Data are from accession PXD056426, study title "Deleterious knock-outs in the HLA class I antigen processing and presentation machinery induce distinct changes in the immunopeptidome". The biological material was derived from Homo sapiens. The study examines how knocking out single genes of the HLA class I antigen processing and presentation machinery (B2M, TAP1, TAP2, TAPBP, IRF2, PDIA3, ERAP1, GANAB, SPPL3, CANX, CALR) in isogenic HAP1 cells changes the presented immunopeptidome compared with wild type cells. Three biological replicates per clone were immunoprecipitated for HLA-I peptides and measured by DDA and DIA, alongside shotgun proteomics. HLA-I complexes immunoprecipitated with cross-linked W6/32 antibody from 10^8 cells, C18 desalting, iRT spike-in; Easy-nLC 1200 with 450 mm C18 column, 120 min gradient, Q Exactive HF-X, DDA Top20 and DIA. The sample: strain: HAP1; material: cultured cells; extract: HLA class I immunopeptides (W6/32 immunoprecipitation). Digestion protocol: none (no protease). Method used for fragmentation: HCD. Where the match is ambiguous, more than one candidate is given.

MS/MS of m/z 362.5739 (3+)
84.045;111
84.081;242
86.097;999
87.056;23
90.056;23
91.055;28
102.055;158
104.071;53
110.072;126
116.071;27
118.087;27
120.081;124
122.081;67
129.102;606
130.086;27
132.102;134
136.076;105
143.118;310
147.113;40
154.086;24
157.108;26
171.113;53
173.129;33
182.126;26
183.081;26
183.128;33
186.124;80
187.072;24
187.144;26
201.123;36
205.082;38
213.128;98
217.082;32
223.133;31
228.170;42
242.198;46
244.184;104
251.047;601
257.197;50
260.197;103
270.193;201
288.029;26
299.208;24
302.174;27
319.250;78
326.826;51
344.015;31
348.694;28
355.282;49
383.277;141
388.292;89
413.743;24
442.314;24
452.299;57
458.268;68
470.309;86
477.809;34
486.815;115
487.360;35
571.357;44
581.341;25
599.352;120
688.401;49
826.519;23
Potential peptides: {"RLLSEVKKL": "99%"}
PTMs: none | Theoretical neutral mass: 1084.6968 Da | Share of listed intensity explained: 45% | Bond coverage: 7 of 8 | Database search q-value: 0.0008 | Precursor neutral mass: 1084.700 Da | Residues the ladder does not order: R1-L2
Assignments: {"132.102": "y1", "260.197": "y2", "388.292": "y3", "487.360": "y4", "244.184": "y4++", "270.193": "b2", "383.277": "b3", "470.309": "b4", "599.352": "b5", "826.519": "b7", "477.809": "b8++", "452.299": "b4-H2O", "581.341": "b5-H2O", "242.198": "a2", "355.282": "a3", "442.314": "a4", "571.357": "a5", "84.045": "immonium E-H2O", "84.081": "immonium K-NH3", "86.097": "immonium L/I", "102.055": "immonium E"}